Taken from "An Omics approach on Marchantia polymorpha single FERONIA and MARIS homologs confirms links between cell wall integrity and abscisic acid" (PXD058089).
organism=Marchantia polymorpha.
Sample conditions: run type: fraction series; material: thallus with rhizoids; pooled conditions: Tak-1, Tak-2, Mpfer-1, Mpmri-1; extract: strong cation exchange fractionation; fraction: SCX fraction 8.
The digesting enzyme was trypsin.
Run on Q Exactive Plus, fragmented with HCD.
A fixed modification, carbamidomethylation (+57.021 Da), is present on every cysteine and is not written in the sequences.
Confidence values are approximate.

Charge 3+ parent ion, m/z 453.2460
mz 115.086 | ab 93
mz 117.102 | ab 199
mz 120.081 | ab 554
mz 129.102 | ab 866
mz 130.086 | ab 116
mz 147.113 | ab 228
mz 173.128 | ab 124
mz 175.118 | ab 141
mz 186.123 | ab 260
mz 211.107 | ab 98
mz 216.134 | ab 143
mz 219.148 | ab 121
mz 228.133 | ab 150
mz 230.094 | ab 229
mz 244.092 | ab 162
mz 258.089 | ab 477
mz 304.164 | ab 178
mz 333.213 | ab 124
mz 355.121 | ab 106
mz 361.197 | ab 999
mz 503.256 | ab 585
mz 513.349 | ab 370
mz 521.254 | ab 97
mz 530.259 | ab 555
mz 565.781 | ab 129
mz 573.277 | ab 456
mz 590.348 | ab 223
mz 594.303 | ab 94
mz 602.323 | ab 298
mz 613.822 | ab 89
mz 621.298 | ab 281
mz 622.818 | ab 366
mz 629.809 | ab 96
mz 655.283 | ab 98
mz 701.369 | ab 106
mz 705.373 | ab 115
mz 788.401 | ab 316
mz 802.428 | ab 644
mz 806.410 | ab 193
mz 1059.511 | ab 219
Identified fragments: 129.102 [y1-H2O+], 130.086 [y1-NH3+], 147.113 [y1+], 333.213 [y3+], 521.254 [y10-H2O++], 530.259 [y10++], 590.348 [y6+], 594.303 [y11++], 622.818 [y12++], 705.373 [y7+], 802.428 [y8+], 1059.511 [y10+]
Leading candidate: LGKPCPDGSISVK
Confidence in the match: highly likely
Elemental formula: C58H100N16O19S
Calculated monoisotopic mass: 1356.7071 Da
Intensity explained: 34%
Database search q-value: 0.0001